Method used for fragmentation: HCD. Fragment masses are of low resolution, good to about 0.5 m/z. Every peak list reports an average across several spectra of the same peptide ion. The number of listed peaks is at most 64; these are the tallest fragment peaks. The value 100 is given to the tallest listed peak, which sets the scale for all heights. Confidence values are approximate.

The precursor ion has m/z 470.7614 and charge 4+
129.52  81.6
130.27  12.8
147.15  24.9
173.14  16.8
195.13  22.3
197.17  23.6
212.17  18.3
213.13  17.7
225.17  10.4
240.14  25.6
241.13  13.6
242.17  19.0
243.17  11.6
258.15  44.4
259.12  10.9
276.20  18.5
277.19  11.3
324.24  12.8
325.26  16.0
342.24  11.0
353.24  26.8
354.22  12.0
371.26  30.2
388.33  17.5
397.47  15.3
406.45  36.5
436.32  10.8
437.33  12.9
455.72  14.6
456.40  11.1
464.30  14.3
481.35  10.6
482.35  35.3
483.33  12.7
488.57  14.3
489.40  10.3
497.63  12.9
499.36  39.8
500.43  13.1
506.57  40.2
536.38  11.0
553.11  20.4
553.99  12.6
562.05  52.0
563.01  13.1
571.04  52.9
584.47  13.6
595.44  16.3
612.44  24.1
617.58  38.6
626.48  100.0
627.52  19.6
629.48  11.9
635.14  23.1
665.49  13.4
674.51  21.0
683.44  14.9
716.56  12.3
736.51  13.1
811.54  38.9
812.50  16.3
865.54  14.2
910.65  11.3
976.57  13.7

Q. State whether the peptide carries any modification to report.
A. No modifications to list.

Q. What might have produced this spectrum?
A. KIEQLQETVHRLEEK
ID confidence: 0.99

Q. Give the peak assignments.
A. 147.15 is y_1 | 276.20 is y_2 | 674.51 is y_5 | 811.54 is y_6 | 406.45 is y_6++ | 910.65 is y_7 | 506.57 is y_8++ | 571.04 is y_9++ | 635.14 is y_10++ | 242.17 is b_2 | 371.26 is b_3 | 499.36 is b_4 | 612.44 is b_5 | 258.15 is y_2-H2O | 225.17 is b_2-NH3 | 353.24 is b_3-H2O | 481.35 is b_4-H2O | 482.35 is b_4-NH3 | 584.47 is a_5 | 483.33 is b_4-NH3 isotope | 500.43 is b_4 isotope | 812.50 is y_6 isotope

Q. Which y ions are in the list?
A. y1, y2, y5, y6, y7, y8, y9 and y10.

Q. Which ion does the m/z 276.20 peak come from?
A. Identity of m/z 276.20: y_2 - the last 2 residues (EK), charge 1+.